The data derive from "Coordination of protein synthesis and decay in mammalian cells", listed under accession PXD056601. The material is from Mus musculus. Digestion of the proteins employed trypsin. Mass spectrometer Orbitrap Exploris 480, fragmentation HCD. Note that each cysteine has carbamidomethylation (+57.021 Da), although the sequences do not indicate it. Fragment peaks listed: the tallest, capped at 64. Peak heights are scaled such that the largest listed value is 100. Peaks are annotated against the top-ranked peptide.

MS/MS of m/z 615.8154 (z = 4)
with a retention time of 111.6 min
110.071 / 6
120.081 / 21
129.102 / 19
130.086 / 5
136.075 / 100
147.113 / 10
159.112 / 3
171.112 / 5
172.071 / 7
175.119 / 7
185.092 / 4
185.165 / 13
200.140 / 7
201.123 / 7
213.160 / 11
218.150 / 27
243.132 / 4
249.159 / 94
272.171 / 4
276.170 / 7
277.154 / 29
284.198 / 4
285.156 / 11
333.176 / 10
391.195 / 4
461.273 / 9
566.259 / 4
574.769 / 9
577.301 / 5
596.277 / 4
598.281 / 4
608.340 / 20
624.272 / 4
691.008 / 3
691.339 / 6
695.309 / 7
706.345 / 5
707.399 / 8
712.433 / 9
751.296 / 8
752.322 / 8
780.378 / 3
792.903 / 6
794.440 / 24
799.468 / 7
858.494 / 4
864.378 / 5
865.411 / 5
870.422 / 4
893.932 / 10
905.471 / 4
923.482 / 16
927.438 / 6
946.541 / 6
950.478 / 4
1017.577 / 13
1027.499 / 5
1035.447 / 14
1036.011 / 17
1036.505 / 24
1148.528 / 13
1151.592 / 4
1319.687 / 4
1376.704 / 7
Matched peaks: {"imm(H)": 110.071, "imm(F)": 120.081, "y1-18": 129.102, "y1-17": 130.086, "imm(Y)": 136.075, "y1": 147.113, "int(IG)": 171.112, "int(GN)": 172.071, "y2-18": 200.140, "y2-17": 201.123, "y2": 218.150, "int(LE)": 243.132, "a2": 249.159, "int(FK)": 276.170, "b2": 277.154, "int(IGN)": 285.156, "y3": 333.176, "int(FKD)": 391.195, "y4": 461.273, "y5": 608.340, "y20(3+)": 691.008, "y20(3+) isotope": 691.339, "y15(2+)": 792.903, "y7": 794.440, "y17(2+)": 893.932, "y8-18": 905.471, "y8": 923.482, "y18(2+)": 950.478, "y20-17(2+)": 1027.499, "y20(2+)": 1036.011, "y20(2+) isotope": 1036.505, "y10": 1151.592, "y12": 1319.687, "y13": 1376.704}
Potential peptides:
1) LYIGNLSDHAGPADLESVFKDAK (99%)
Molecular formula: C110H170N28O36
Theoretical neutral mass: 2459.2333 Da
Mass error: -0.3 ppm
Bond coverage: 15 of 22
Organism: Mus musculus
Neutral mass: 2459.232 Da
Order taken from the database: L1-Y2, G4-N5, S7-D8, H9-A10, P12-A13, D14-L15, S17-V18
Likely also present: VLAFSPVIIDR, 2+, precursor 615.37. Ions: y1 175.119, b2 213.160, b3 284.198, y6 712.433, y7 799.468, y9 1017.577